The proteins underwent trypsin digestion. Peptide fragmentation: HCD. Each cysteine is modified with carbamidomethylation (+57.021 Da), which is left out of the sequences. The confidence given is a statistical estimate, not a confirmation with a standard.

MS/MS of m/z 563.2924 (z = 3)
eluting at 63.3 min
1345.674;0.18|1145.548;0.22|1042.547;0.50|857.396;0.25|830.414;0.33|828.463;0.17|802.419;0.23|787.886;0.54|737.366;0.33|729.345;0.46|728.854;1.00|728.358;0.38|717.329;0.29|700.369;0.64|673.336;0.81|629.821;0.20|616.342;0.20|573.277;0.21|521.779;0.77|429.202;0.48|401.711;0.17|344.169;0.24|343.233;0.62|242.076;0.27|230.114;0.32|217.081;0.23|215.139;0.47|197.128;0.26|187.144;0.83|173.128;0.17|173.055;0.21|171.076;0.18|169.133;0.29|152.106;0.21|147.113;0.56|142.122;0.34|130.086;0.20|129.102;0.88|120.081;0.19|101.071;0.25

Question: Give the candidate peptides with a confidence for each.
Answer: LTQSLDSDKPMEPVK
How sure: 99%

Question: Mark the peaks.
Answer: 728.85 y13-NH3^2; 129.10 y1-H2O; 187.14 a2; 673.34 y12^2; 700.37 y6; 343.23 y3; 147.11 y1; 787.89 y14^2; 215.14 b2; 737.37 y13^2; 230.11 internal TQ; 197.13 b2-H2O; 101.07 imm. Q; 1145.55 y10; 573.28 y10^2; 130.09 y1-NH3; 629.82 y11^2; 1345.67 y12; 828.46 y7

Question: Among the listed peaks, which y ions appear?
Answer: y1, y3, y6, y7, y10, y11, y12, y13 and y14.